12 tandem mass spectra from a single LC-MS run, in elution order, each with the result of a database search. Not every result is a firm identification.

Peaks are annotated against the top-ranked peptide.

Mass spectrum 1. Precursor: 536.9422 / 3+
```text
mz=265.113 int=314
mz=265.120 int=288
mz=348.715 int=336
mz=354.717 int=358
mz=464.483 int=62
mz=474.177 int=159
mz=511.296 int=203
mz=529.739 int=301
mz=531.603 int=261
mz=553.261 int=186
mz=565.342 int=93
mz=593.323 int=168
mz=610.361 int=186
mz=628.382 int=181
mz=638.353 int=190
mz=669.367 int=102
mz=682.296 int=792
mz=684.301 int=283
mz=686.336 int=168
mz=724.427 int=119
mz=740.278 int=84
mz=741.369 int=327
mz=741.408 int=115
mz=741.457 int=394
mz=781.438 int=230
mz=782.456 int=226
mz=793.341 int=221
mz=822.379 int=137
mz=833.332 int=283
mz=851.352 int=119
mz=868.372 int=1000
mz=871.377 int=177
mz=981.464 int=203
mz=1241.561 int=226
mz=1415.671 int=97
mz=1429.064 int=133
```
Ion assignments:
y7+: 868.37
y5+: 682.30
b6+: 741.46
b7-NH3+: 781.44
y6-H2O+: 793.34
y8+: 981.46
y4+: 553.26
b5-H2O+: 610.36
b6-NH3+: 724.43
y7-NH3+: 851.35
Interpretation: KIKEELGEENYEK, 45%; or KIKEEIGEENYEK, 45%
The sequence fits with Ile and with Leu.

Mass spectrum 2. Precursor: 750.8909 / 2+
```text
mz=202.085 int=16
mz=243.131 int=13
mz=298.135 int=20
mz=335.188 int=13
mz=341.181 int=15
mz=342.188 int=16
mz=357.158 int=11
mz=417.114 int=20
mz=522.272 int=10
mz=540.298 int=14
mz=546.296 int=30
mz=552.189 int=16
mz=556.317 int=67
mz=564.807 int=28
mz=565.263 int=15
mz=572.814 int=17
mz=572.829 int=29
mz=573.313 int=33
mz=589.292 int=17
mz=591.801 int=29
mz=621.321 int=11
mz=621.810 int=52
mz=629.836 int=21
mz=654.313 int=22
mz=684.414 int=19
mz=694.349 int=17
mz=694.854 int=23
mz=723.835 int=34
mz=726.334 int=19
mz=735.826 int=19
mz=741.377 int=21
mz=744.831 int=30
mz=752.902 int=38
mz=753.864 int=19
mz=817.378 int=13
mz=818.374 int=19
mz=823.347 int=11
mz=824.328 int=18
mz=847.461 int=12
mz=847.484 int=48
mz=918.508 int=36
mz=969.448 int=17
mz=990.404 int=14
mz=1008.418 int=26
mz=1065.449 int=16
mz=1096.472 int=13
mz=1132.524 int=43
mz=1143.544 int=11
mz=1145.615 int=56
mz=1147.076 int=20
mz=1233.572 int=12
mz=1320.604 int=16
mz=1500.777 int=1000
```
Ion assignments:
precursor+: 1500.78
y5+: 556.32
y7+: 847.48
y8+: 918.51
y12++ isotope: 694.85
b6+: 654.31
y11++: 629.84
y6+: 684.41
y10++: 572.81
y12++: 694.35
b5-H2O+: 565.26
b2+: 243.13
b7+: 817.38
y11-NH3++: 621.32
Interpretation: IENPEAYKPNAVR, 90%

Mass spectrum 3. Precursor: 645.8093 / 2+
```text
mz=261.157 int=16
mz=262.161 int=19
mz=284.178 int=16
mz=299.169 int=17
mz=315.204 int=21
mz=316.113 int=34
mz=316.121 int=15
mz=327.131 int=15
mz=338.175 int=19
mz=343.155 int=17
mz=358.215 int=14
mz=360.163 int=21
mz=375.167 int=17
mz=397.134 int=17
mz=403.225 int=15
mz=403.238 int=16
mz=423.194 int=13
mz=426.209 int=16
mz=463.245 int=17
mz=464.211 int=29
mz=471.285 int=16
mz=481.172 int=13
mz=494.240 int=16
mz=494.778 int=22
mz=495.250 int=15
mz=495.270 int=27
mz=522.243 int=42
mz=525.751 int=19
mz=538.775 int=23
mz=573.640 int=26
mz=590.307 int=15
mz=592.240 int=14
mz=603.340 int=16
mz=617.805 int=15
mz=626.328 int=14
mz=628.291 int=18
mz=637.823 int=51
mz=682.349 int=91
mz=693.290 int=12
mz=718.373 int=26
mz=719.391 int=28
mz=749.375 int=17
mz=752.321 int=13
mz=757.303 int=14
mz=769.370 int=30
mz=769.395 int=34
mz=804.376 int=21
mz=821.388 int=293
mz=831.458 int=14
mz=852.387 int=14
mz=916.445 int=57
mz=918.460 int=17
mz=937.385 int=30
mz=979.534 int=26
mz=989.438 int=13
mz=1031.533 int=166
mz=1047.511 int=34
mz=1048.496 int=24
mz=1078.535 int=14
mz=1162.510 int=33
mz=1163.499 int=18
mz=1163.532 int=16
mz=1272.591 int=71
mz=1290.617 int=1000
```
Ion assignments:
precursor+: 1290.62
y6+: 682.35
y8+: 916.45
b4+: 522.24
y9+: 1047.51
y7+: 769.40
y10+: 1162.51
b3+: 375.17
a4+: 494.24
b5-NH3+: 592.24
Interpretation: KDMFSGSLSYR, 90%

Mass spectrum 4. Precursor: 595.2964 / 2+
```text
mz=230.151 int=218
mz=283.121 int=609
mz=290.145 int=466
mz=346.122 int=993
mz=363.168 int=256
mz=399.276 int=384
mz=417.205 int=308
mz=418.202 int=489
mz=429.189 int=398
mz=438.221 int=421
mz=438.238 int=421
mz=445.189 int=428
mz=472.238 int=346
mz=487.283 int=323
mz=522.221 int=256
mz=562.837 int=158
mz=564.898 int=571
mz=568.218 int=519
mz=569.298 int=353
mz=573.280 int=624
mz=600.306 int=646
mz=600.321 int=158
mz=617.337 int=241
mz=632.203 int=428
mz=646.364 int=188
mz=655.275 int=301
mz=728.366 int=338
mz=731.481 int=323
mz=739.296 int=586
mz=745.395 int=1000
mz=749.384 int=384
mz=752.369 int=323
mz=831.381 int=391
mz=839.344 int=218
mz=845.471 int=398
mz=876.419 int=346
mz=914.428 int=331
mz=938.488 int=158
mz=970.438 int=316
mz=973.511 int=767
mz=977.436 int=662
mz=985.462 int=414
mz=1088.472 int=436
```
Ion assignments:
y6+: 745.40
b3+: 346.12
y8+: 973.51
y5-NH3+: 600.31
b4+: 445.19
y6-NH3+: 728.37
y5+: 617.34
Interpretation: SEEVQNWLGK, 90%

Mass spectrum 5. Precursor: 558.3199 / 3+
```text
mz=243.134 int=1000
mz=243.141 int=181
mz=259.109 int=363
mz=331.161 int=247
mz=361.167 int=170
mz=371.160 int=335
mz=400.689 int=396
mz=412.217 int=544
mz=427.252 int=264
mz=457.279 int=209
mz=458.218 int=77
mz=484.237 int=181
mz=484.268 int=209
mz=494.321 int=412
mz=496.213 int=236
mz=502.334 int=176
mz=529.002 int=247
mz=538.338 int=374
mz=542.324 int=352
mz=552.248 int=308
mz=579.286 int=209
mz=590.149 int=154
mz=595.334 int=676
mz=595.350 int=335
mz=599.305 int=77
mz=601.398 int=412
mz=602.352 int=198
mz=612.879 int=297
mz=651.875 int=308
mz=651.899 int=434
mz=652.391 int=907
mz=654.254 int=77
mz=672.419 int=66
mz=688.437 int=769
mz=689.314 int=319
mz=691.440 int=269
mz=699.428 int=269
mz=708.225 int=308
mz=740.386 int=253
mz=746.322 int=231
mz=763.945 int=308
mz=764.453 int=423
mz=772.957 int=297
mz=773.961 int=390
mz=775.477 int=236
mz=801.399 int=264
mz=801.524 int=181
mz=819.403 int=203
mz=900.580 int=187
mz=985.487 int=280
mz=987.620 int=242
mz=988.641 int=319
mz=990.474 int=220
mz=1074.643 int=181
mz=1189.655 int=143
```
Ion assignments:
y6+: 688.44
y14-H2O++ isotope: 764.45
y9++: 494.32
y5+: 601.40
y11++: 595.35
y12++: 651.88
y14-H2O++: 763.95
y14++: 772.96
y13-H2O++: 699.43
y9+: 987.62
b5+: 484.27
y8+: 900.58
y7+: 801.52
y10+: 1074.64
y4+: 502.33
y11+: 1189.66
b6+: 599.31
Interpretation: AGEIIDSSVLSVNKLK, 99%

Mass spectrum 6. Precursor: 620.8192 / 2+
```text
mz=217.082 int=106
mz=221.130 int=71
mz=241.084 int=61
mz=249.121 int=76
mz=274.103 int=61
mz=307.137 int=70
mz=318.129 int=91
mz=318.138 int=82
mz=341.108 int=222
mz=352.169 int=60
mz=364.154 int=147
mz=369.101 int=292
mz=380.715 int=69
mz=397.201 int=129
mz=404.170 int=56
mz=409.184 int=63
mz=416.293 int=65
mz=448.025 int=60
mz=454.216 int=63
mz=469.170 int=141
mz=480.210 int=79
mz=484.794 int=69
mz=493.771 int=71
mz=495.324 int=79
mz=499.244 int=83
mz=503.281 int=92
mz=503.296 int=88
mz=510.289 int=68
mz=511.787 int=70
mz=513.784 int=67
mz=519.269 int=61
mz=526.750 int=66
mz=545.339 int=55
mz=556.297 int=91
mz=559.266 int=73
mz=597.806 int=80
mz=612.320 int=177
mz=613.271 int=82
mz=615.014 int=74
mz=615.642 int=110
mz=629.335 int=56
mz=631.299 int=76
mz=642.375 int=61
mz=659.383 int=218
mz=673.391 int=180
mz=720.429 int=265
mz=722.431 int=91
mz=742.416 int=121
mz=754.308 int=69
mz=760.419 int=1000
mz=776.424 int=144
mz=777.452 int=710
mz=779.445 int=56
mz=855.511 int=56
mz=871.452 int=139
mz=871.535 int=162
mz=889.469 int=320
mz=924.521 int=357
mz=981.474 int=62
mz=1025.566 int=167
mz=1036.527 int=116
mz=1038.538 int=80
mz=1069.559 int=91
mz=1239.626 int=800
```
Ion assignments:
y7+: 760.42
y8+: 889.47
y6+: 673.39
internal-FES: 364.15
y8-H2O+: 871.45
y7-H2O+: 742.42
y9+: 1036.53
y4+: 503.28
y7++: 380.72
internal-ESG: 274.10
b3+: 352.17
Interpretation: GFFESGIELNK, 90%

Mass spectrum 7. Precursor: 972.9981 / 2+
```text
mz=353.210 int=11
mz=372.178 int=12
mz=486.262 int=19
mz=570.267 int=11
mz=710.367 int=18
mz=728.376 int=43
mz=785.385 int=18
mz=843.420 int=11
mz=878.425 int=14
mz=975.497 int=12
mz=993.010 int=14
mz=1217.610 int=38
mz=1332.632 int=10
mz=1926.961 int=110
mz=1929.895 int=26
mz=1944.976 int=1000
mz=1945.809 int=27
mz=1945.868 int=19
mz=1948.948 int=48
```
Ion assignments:
precursor+: 1944.98
b6+: 728.38
y11+: 1217.61
b6-H2O+: 710.37
y8+: 878.43
b3+: 372.18
y15-NH3++: 843.42
y12+: 1332.63
Interpretation: EIELKDPLENMGAQMVK, 90%

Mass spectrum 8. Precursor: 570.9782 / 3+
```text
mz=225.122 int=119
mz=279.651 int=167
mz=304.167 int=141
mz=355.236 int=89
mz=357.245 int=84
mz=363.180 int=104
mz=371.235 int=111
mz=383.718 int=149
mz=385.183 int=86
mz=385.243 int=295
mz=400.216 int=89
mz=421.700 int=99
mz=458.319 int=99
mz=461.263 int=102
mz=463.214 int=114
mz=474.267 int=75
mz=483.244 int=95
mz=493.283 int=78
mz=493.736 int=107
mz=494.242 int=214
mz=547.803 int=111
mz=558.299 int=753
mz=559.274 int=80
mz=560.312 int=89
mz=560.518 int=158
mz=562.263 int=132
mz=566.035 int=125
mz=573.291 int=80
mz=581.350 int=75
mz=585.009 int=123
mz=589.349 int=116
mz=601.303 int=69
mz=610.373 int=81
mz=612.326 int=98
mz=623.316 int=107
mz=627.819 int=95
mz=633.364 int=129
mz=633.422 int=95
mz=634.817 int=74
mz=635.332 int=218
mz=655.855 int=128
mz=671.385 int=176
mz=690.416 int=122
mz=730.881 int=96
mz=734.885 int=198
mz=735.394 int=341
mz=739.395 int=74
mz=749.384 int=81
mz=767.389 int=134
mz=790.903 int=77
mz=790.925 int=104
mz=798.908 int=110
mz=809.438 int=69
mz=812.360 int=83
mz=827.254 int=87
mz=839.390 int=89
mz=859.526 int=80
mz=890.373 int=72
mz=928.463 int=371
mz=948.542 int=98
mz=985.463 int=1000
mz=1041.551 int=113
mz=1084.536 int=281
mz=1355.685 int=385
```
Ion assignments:
y5+: 558.30
y6+: 671.39
y5++: 279.65
b5+: 633.36
y13-NH3++: 790.90
y8++: 474.27
Interpretation: IDKYLMYLIPNATR, 90%
Probable co-eluting peptide: IQISALVPYHFHER [z=3] - b3+ 355.24, y7+ 985.46, y8+ 1084.54, y11+ 1355.69

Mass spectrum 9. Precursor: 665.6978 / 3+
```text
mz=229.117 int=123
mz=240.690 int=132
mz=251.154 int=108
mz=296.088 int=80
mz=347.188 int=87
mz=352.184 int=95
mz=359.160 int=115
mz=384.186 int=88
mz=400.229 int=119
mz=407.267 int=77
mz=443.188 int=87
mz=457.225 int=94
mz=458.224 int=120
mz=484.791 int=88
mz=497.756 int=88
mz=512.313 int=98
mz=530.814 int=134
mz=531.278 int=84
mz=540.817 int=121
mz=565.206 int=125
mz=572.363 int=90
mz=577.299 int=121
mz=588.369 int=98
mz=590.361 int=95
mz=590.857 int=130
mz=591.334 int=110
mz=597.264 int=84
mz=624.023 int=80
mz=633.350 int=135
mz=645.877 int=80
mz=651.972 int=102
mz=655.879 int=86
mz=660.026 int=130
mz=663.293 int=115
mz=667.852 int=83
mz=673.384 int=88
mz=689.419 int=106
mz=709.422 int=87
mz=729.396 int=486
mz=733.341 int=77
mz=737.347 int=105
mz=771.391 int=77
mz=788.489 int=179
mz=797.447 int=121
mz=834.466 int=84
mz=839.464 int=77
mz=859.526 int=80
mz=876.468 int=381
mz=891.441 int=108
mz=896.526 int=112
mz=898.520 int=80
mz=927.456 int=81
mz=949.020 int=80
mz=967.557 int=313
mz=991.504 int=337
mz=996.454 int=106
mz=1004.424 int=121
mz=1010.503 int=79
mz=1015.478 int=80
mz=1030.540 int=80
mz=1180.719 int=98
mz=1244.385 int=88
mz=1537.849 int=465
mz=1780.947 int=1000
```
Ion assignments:
y17+: 1780.95
y15+: 1537.85
y9+: 967.56
y11++ isotope: 590.86
precursor-NH3+++: 660.03
y10++: 540.82
y7+: 797.45
b4+: 458.22
y8+: 896.53
y11++: 590.36
y3+: 347.19
y12-H2O++: 645.88
b10-H2O+: 1010.50
Interpretation: TLDQSAAEVIAVHIISEAK, 90%

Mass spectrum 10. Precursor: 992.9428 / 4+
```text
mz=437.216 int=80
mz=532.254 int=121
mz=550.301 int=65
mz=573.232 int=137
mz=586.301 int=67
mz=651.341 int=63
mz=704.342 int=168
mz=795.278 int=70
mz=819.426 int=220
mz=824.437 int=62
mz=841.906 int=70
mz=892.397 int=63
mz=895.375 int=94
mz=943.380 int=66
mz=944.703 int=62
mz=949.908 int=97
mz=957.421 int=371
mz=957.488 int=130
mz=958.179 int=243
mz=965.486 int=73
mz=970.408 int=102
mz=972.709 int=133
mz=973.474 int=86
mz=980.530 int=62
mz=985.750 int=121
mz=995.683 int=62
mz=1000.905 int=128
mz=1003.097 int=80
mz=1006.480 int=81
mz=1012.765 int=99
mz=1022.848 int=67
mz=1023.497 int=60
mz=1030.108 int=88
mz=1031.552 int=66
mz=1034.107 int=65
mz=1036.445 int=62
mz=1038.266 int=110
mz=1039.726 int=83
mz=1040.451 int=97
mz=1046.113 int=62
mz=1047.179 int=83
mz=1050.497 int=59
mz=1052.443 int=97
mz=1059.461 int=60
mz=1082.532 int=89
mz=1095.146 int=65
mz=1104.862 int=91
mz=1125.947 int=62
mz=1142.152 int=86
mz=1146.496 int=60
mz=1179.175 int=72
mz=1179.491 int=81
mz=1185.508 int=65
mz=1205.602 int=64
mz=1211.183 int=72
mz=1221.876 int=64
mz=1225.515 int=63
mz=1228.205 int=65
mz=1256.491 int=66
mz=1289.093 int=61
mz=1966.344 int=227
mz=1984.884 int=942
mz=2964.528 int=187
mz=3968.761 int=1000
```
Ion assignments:
precursor+: 3968.76
precursor++: 1984.88
y32++++: 957.42
b5+: 532.25
b26+++: 1012.77
y3+: 437.22
y4+: 550.30
y5+: 651.34
y29+++: 1146.50
Interpretation: AAFQNGVFESNDDNC[Carbamidomethyl]LMHHLDFPFNDNPATLDFR, 60%; or other, 40%

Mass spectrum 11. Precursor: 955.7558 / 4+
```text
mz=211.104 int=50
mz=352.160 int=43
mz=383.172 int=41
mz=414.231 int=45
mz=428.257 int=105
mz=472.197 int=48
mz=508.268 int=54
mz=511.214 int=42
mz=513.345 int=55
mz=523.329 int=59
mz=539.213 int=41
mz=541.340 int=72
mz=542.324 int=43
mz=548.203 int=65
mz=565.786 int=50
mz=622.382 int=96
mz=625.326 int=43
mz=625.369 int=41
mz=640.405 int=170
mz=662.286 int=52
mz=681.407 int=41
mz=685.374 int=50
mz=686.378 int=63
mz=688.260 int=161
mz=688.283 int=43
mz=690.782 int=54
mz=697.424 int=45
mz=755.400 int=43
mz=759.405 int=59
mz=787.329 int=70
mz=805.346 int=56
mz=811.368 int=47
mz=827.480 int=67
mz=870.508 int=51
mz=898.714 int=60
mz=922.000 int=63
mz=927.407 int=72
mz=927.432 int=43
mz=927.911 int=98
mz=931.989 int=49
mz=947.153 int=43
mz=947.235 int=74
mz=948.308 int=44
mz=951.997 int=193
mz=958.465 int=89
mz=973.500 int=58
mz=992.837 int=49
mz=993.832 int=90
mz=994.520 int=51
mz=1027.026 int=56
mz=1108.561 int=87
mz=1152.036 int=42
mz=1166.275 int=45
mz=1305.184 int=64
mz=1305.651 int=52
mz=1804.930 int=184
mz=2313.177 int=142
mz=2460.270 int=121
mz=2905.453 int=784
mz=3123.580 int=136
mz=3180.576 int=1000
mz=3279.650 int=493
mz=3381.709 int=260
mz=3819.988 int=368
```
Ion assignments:
y28+: 3180.58
y25+: 2905.45
y29+: 3279.65
precursor+: 3819.99
b6+: 640.41
y20+: 2313.18
y27+: 3123.58
y21+: 2460.27
b6-H2O+: 622.38
b5+: 541.34
b8-NH3+: 827.48
b5-H2O+: 523.33
y14++: 759.41
y26+++: 992.84
b7+: 697.42
Interpretation: VLINTVGFAPNSFFVYEQLYDANKKPIAGAYVDR, 60%; or other, 40%

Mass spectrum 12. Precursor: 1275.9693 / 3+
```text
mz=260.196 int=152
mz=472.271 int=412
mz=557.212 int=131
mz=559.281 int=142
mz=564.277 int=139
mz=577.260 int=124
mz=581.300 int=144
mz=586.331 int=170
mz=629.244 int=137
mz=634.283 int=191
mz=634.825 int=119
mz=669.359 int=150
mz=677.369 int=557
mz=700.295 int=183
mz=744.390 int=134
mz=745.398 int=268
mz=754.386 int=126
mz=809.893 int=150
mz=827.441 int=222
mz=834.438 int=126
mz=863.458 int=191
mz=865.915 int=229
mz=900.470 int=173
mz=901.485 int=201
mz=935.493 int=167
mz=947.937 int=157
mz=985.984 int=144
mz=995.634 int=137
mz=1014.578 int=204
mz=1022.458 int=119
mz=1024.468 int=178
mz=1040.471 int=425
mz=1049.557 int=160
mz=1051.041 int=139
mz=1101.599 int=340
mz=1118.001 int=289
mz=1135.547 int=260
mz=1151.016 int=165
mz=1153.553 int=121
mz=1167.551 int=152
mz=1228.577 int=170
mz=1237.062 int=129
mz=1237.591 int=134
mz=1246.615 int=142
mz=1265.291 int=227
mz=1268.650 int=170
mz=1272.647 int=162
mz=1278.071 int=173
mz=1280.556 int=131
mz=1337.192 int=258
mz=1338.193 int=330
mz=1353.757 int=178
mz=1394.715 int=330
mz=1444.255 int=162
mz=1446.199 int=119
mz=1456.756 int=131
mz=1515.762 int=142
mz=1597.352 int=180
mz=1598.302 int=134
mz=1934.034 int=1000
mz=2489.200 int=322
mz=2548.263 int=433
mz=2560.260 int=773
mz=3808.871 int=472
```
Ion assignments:
y21+: 1934.03
y26+: 2560.26
y14++: 677.37
b9+: 1040.47
y4+: 472.27
y25+: 2489.20
b10-H2O+: 1135.55
y27++: 1337.19
b5+: 634.28
y14+: 1353.76
y9+: 900.47
y29++: 1444.26
y2+: 260.20
y7+: 744.39
b10+: 1153.55
b9-H2O+: 1022.46
Interpretation: IDNYQYAATLLADYNYPIAGGNAPGVSLGVASNPDLK, 90%

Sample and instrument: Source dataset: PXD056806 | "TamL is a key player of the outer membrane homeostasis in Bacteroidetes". Species of origin: Flavobacterium johnsoniae. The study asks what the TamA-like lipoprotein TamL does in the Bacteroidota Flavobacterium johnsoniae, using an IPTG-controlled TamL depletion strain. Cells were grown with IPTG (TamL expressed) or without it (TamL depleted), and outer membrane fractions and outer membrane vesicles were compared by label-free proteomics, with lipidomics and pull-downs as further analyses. Conditions of this sample: medium: CYE medium. Proteins were subjected to digestion with trypsin. Analysis was carried out on timsTOF Pro.